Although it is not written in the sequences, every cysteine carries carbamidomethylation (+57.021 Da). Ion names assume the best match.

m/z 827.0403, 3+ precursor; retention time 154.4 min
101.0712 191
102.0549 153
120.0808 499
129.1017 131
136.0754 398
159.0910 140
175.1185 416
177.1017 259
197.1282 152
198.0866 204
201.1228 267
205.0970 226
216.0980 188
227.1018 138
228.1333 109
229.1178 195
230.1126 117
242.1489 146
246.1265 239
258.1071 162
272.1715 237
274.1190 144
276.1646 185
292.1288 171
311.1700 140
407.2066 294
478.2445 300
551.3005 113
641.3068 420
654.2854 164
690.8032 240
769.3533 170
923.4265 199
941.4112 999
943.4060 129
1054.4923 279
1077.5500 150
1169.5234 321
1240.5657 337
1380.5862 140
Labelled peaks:
175.12  y1
276.16  y2
407.21  y3
478.24  y4
641.31  y5
941.41  y8
1054.49  y9
1169.52  y10
1240.57  y11
205.10  b2
292.13  b3
654.29  b6
274.12  b3-H2O
177.10  a2
198.09  internal SQ-H2O
201.12  internal DI-CO
216.10  internal SQ
228.13  internal QV
229.12  internal DI
230.11  internal TQ
258.11  internal QE
101.07  Q immonium
102.05  E immonium
120.08  F immonium
136.08  Y immonium
First choice: GFSQSFTQEQVADIDGQYAMTR
P(correct): 99%
Could also be: none in contention
Monoisotopic mass: 2478.1122 Da
Bond coverage: 12 of 21
Measured neutral mass: 2478.099 Da

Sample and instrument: Sampled organism(s): Homo sapiens. For these spectra the fragmentation method was HCD.